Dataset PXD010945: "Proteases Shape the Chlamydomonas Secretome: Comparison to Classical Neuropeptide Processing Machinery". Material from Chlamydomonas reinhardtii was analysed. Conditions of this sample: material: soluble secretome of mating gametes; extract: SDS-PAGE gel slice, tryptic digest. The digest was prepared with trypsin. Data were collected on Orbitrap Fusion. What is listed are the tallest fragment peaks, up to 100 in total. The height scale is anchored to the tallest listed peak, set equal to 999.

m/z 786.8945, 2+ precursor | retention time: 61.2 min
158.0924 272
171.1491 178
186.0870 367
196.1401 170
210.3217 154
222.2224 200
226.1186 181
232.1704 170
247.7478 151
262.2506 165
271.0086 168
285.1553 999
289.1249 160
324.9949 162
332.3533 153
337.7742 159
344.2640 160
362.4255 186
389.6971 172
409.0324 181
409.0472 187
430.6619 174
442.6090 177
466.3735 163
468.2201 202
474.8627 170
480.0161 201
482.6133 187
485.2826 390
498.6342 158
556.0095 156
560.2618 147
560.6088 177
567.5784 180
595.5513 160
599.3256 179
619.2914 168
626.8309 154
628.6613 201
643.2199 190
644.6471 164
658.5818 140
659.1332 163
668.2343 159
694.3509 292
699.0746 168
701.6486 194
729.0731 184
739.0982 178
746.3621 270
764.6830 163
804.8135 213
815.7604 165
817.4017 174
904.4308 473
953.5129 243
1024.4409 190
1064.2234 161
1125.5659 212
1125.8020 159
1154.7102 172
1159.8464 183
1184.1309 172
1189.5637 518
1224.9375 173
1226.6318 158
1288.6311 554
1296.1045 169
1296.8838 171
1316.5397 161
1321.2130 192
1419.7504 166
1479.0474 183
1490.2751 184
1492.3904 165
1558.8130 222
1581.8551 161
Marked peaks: y5 (485.28); y6 +N (599.33); y7 +M[Oxidation] (746.36); y8 +A (817.40); y9 +S (904.43); y12 +GDL (1189.56); y13 +V (1288.63); y14++ +V (694.35); b2 +NA (186.09); b3 +V (285.16); y10-CH4SO (953.51); y12-CH4SO (1125.57); a2 (158.09)
Call: NAVVGDLSAM[Oxidation]NPGGVR, probability 99%
Modifications: oxidation on M10; Mass error: +1.2 ppm; Explained intensity: 31%; Bond coverage: 8 of 15; Source protein: Serine hydroxymethyltransferase (CHLRE_06g293950v5, A0A2K3DQH9); Species: Chlamydomonas reinhardtii; Measured neutral mass: 1571.774 Da; Residues the ladder does not order: N1-A2, G5-L7, P12-R16